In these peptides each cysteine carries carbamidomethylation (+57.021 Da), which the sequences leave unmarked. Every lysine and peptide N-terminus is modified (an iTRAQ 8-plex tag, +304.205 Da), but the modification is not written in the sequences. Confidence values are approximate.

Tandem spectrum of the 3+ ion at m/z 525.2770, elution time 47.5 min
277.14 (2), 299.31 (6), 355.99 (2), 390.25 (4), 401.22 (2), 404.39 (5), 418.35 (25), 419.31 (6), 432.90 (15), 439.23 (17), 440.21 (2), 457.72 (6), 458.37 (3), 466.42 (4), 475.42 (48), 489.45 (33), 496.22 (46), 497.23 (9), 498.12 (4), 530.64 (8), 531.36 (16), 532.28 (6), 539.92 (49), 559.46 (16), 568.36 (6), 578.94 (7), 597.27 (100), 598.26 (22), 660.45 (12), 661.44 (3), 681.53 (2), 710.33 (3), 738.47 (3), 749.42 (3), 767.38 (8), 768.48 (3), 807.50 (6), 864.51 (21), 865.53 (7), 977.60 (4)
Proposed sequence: ILEM(+15.99)GITGPEGH
Certainty: 0.99
Mods: oxidation on M4
Theoretical neutral mass: 1572.8124 Da
Precursor mass error: -2.1 ppm
Bonds covered: 9 of 11
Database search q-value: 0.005
From protein: Dihydropyrimidinase-related protein 1 (Crmp1, Q62950)
Order not shown by the fragments: P9-E10, G11-H12
Explained peaks: 597.27 = y6 | 539.92 = b7²⁺ | 496.22 = y5 | 489.45 = b6²⁺ | 418.35 = b1 | 598.26 = y6 iso1 | 864.51 = b5 | 439.23 = y4 | 531.36 = b2 | 559.46 = b8-H2O²⁺ | 432.90 = b5²⁺ | 660.45 = b3 | 497.23 = y5 iso1 | 767.38 = y8 | 578.94 = y11²⁺ | 865.53 = b5 iso1 | 807.50 = b4 | 532.28 = b2 iso1 | 568.36 = b8²⁺ | 419.31 = b1 iso1 | 299.31 = y6²⁺ | 457.72 = y9²⁺ | 977.60 = b6 | 390.25 = a1 | 710.33 = y7 | 749.42 = y8-H2O | 768.48 = y8 iso1 | 661.44 = b3 iso1 | 681.53 = b10²⁺ | 440.21 = y4 iso1

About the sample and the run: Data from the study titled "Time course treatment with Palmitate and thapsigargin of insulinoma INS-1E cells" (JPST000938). The sample is from Rattus rattus. Proteins were proteolysed with trypsin. The measurements used LTQ Orbitrap Velos as the mass spectrometer and CID for fragmentation. Fragments were measured at unit resolution, so match them within 0.5 m/z.